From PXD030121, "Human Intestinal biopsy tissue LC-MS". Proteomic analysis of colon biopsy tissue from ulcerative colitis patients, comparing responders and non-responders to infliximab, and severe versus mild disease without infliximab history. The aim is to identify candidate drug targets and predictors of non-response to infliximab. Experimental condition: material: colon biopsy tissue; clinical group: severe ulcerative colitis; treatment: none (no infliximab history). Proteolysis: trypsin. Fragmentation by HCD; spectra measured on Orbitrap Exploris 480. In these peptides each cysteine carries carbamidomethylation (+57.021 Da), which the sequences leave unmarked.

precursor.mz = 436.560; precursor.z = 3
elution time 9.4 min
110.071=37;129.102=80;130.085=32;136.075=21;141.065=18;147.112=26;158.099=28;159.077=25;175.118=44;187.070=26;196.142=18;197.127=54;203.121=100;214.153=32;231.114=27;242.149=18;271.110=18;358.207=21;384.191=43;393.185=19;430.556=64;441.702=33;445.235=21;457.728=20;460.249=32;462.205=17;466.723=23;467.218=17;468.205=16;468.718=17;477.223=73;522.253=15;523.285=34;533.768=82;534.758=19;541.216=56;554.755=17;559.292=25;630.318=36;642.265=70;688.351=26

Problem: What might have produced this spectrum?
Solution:
* QLLADHANSPNK (99%)

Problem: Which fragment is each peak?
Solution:
y1: 147.112
y3: 358.207
y4: 445.235
y6: 630.318
y7^2: 384.191
y8^2: 441.702
y9^2: 477.223
y10^2: 533.768
b2: 242.149
y1-18: 129.102
y1-17: 130.085
b5-18: 523.285
b9-17^2: 467.218
a2: 214.153
p-18^3: 430.556
internal-AD-28: 159.077
internal-AD: 187.070
immonium H: 110.071

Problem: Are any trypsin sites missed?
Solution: Zero missed sites.

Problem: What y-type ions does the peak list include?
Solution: y1, y3, y4, y6, y7, y8, y9 and y10.